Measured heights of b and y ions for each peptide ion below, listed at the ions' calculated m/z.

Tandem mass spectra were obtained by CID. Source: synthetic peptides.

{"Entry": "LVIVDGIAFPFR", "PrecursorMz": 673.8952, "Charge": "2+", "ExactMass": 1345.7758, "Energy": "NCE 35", "mz_array": [213.160, 326.244, 419.240, 425.312, 511.277, 540.339, 566.309, 567.819, 597.361, 617.353, 637.346, 710.445, 750.430, 781.482, 807.451, 922.478, 928.550, 1021.547, 1134.631, 1172.671], "intensity_array": [0.07, 0.12, 0.68, 0.07, 0.01, 0.13, 1.00, 0.40, 0.07, 0.04, 0.55, 0.28, 0.06, 0.71, 0.21, 0.30, 0.44, 0.26, 0.14, 0.02], "label": ["b(2)", "b(3)", "y(3)", "b(4)", "y(9)^2+", "b(5)", "y(4)", "y(10)^2+", "b(6)", "y(11)^2+", "y(5)", "b(7)", "y(6)", "b(8)", "y(7)", "y(8)", "b(9)", "y(9)", "y(10)", "b(11)"]}

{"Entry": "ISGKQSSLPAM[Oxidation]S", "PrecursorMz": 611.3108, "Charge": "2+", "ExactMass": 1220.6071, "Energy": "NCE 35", "mz_array": [253.085, 324.122, 386.240, 421.175, 485.272, 511.253, 514.298, 534.259, 554.769, 558.790, 601.330, 688.362, 708.323, 801.446, 836.382, 898.499, 969.536, 1021.498], "intensity_array": [0.06, 0.02, 0.01, 0.84, 0.03, 0.03, 0.03, 0.08, 0.05, 0.13, 0.12, 0.08, 0.02, 1.00, 0.02, 0.02, 0.06, 0.04], "label": ["y(2)", "y(3)", "b(4)", "y(4)", "b(10)^2+", "y(10)^2+", "b(5)", "y(5)", "y(11)^2+", "b(11)^2+", "b(6)", "b(7)", "y(7)", "b(8)", "y(8)", "b(9)", "b(10)", "y(10)"]}

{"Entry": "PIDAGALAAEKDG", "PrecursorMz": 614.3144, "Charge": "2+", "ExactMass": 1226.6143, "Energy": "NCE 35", "mz_array": [191.066, 211.144, 295.643, 319.161, 326.171, 352.185, 387.703, 397.208, 416.214, 448.204, 451.733, 454.230, 509.246, 519.241, 525.267, 565.788, 576.798, 590.278, 638.351, 703.362, 709.388, 774.399, 780.425, 831.421, 902.458, 909.468, 1017.485, 1037.563, 1130.569], "intensity_array": [0.01, 0.11, 0.02, 0.10, 0.29, 0.01, 0.02, 0.17, 0.02, 0.13, 0.02, 0.16, 0.03, 0.34, 0.47, 0.29, 1.00, 0.43, 0.16, 0.22, 0.15, 0.18, 0.12, 0.38, 0.25, 0.30, 0.81, 0.04, 0.11], "label": ["y(2)", "b(2)", "y(6)^2+", "y(3)", "b(3)", "y(7)^2+", "y(8)^2+", "b(4)", "y(9)^2+", "y(4)", "y(10)^2+", "b(5)", "y(11)^2+", "y(5)", "b(6)", "y(12)^2+", "b(12)^2+", "y(6)", "b(7)", "y(7)", "b(8)", "y(8)", "b(9)", "y(9)", "y(10)", "b(10)", "y(11)", "b(11)", "y(12)"]}

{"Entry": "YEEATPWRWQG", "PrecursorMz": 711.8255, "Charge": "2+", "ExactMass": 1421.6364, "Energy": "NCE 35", "mz_array": [293.113, 390.177, 422.156, 465.733, 493.193, 546.278, 565.773, 594.241, 610.280, 674.309, 732.358, 829.410, 877.373, 930.458, 1001.495, 1033.474, 1130.538, 1219.553], "intensity_array": [0.11, 0.06, 0.08, 0.02, 0.08, 0.08, 0.07, 0.24, 0.02, 0.44, 0.03, 1.00, 0.03, 0.18, 0.08, 0.14, 0.08, 0.06], "label": ["b(2)", "y(3)", "b(3)", "y(7)^2+", "b(4)", "y(4)", "y(9)^2+", "b(5)", "b(9)^2+", "b(10)^2+", "y(5)", "y(6)", "b(7)", "y(7)", "y(8)", "b(8)", "y(9)", "b(9)"]}

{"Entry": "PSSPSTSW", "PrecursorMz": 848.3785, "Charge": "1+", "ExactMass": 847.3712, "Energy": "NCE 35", "mz_array": [272.124, 292.129, 369.177, 393.177, 456.209, 480.209, 557.257, 577.262, 644.289, 664.294, 751.326], "intensity_array": [0.01, 0.02, 0.02, 0.04, 0.05, 0.02, 0.10, 1.00, 0.23, 0.40, 0.02], "label": ["b(3)", "y(2)", "b(4)", "y(3)", "b(5)", "y(4)", "b(6)", "y(5)", "b(7)", "y(6)", "y(7)"]}

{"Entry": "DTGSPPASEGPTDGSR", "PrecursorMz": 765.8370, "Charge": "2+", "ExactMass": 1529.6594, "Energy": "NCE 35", "mz_array": [319.172, 361.135, 585.773, 626.278, 629.289, 632.300, 657.800, 689.321, 713.310, 818.364, 842.353, 899.374, 905.396, 1073.486, 1170.539, 1212.501], "intensity_array": [0.02, 0.02, 1.00, 0.03, 0.03, 0.02, 0.06, 0.08, 0.02, 0.03, 0.04, 0.01, 0.07, 0.04, 0.12, 0.01], "label": ["y(3)", "b(4)", "y(12)^2+", "b(7)", "y(13)^2+", "y(6)", "y(14)^2+", "y(7)", "b(8)", "y(8)", "b(9)", "b(10)", "y(9)", "y(11)", "y(12)", "b(13)"]}

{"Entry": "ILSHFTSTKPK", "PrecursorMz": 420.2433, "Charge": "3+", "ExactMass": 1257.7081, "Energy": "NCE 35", "mz_array": [227.175, 404.732, 473.308, 508.282, 516.777, 560.340, 573.319, 661.388, 808.456], "intensity_array": [0.08, 0.03, 0.04, 0.06, 1.00, 0.04, 0.49, 0.02, 0.02], "label": ["b(2)", "y(7)^2+", "y(4)", "b(9)^2+", "y(9)^2+", "y(5)", "y(10)^2+", "y(6)", "y(7)"]}

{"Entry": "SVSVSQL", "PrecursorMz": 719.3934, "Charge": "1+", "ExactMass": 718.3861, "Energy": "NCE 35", "mz_array": [260.160, 274.140, 347.193, 373.208, 446.261, 460.240, 533.293, 588.299], "intensity_array": [0.14, 0.05, 0.67, 0.16, 0.20, 0.31, 1.00, 0.90], "label": ["y(2)", "b(3)", "y(3)", "b(4)", "y(4)", "b(5)", "y(5)", "b(6)"]}

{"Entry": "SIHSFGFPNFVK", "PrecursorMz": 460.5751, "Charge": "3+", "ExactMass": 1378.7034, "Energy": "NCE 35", "mz_array": [302.676, 338.182, 376.211, 388.690, 393.250, 404.721, 437.216, 507.293, 567.772, 572.283, 590.301, 604.345, 617.306, 629.304, 776.373], "intensity_array": [0.83, 0.02, 0.08, 0.53, 0.01, 0.01, 0.03, 0.06, 0.02, 0.01, 0.02, 1.00, 0.04, 0.08, 0.24], "label": ["y(5)^2+", "b(3)", "y(6)^2+", "b(7)^2+", "y(3)", "y(7)^2+", "b(8)^2+", "y(4)", "b(10)^2+", "b(5)", "y(10)^2+", "y(5)", "b(11)^2+", "b(6)", "b(7)"]}

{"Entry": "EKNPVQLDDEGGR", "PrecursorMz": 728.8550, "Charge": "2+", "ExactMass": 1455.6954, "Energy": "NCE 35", "mz_array": [258.145, 289.162, 372.188, 418.204, 533.231, 543.265, 568.309, 600.286, 648.258, 664.334, 696.367, 761.342, 809.452, 889.401, 924.479, 988.469, 1039.505, 1085.522, 1168.548, 1199.565], "intensity_array": [0.04, 0.06, 0.17, 0.20, 0.20, 0.06, 0.01, 0.17, 0.20, 0.13, 0.06, 0.29, 0.03, 0.26, 0.07, 0.06, 0.13, 1.00, 0.03, 0.33], "label": ["b(2)", "y(3)", "b(3)", "y(4)", "y(5)", "y(10)^2+", "b(5)", "y(11)^2+", "y(6)", "y(12)^2+", "b(6)", "y(7)", "b(7)", "y(8)", "b(8)", "y(9)", "b(9)", "y(10)", "b(10)", "y(11)"]}

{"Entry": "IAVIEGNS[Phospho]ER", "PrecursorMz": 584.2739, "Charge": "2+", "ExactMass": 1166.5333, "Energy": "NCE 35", "mz_array": [175.119, 185.128, 284.197, 304.162, 321.616, 386.137, 397.281, 442.679, 471.160, 492.213, 526.324, 527.732, 642.224, 697.388, 771.267, 864.386, 884.351, 983.419, 993.429, 1054.456], "intensity_array": [0.20, 0.20, 0.36, 0.07, 0.01, 0.05, 0.19, 0.07, 0.12, 1.00, 0.51, 0.60, 0.78, 0.05, 0.41, 0.02, 0.55, 0.17, 0.12, 0.16], "label": ["y(1)", "b(2)", "b(3)", "y(2)", "y(5)^2+", "y(6)^2+", "b(4)", "y(7)^2+", "y(3)", "y(8)^2+", "b(5)", "y(9)^2+", "y(5)", "b(7)", "y(6)", "b(8)", "y(7)", "y(8)", "b(9)", "y(9)"]}

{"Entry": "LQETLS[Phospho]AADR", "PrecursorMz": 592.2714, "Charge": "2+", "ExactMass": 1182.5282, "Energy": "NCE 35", "mz_array": [175.119, 242.150, 290.146, 300.113, 356.655, 361.183, 371.193, 407.179, 432.220, 471.700, 472.240, 535.729, 585.324, 599.219, 712.303, 752.323, 813.350, 823.360, 894.397, 942.393, 1009.424], "intensity_array": [0.12, 1.00, 0.27, 0.01, 0.03, 0.25, 0.47, 0.11, 0.28, 0.03, 0.21, 0.37, 0.10, 0.26, 0.24, 0.02, 0.69, 0.03, 0.03, 0.94, 0.10], "label": ["y(1)", "b(2)", "y(2)", "y(5)^2+", "y(6)^2+", "y(3)", "b(3)", "y(7)^2+", "y(4)", "y(8)^2+", "b(4)", "y(9)^2+", "b(5)", "y(5)", "y(6)", "b(6)", "y(7)", "b(7)", "b(8)", "y(8)", "b(9)"]}